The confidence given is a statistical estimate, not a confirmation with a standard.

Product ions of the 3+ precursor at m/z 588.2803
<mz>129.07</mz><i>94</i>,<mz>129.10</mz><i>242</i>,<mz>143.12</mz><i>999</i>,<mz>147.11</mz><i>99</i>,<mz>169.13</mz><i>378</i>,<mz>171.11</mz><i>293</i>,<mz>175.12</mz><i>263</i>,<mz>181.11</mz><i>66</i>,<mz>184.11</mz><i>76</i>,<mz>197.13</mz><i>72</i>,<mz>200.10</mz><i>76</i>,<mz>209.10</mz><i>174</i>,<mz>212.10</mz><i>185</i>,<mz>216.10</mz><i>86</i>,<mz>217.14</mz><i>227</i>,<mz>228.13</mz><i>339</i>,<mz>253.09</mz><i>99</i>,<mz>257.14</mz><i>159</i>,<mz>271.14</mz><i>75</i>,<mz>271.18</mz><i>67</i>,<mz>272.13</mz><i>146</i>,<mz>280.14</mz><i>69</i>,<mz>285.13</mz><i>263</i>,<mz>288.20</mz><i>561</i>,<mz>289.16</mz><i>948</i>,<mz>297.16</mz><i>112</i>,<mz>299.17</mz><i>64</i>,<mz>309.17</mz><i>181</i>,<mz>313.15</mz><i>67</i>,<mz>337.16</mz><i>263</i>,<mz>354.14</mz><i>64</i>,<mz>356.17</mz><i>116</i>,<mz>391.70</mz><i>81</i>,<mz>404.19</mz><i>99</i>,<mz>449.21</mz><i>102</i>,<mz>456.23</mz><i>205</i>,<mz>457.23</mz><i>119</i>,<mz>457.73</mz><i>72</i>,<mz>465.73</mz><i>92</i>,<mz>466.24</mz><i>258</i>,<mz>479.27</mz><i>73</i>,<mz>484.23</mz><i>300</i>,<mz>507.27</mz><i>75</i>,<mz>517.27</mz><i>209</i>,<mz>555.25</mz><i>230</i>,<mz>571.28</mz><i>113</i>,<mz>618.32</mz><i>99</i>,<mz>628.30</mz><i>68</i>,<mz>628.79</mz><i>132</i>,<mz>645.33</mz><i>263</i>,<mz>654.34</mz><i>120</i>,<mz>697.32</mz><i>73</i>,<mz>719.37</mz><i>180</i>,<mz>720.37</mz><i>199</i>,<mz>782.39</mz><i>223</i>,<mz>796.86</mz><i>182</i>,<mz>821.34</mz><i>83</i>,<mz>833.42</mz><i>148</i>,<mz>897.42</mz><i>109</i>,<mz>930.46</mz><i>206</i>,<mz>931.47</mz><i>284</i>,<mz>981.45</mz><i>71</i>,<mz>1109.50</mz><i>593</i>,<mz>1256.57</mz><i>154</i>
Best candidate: AVGAAHFPDDHQLDNR
P(correct): 0.99
Lower-ranked matches: none
Mods: none; Elemental formula: C75H111N25O25; Precursor error: +0.4 ppm; Matched intensity: 61%; Bond coverage: 13 of 15; Protein's organism: Myxococcus xanthus; Observed mass: 1761.819 Da; Residues whose order the peaks leave open: A1-V2, P8-D9
Fragment assignments: GA internal = 129.07 | a2 = 143.12 | b2 = 171.11 | y1 = 175.12 | AH-CO internal = 181.11 | GAA internal = 200.10 | AH internal = 209.10 | b3 = 228.13 | DH internal = 253.09 | HF-CO internal = 257.14 | a4 = 271.18 | y2-NH3 = 272.13 | AAH internal = 280.14 | HF internal = 285.13 | y2 = 289.16 | b4 = 299.17 | GAAH internal = 337.16 | AHF internal = 356.17 | y6²⁺ = 391.70 | y3 = 404.19 | y7²⁺ = 449.21 | a6 = 479.27 | b6 = 507.27 | y4 = 517.27 | y9²⁺ = 555.25 | y5-NH3 = 628.30 | y10²⁺ = 628.79 | y5 = 645.33 | b7 = 654.34 | y11²⁺ = 697.32 | y6 = 782.39 | y14²⁺ = 796.86 | y7 = 897.42 | b10 = 981.45 | y9 = 1109.50 | y10 = 1256.57

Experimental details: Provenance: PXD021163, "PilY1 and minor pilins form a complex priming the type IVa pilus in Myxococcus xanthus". Origin (species): Myxococcus xanthus DK 1622. The protease used was trypsin. Instrument | Q Exactive.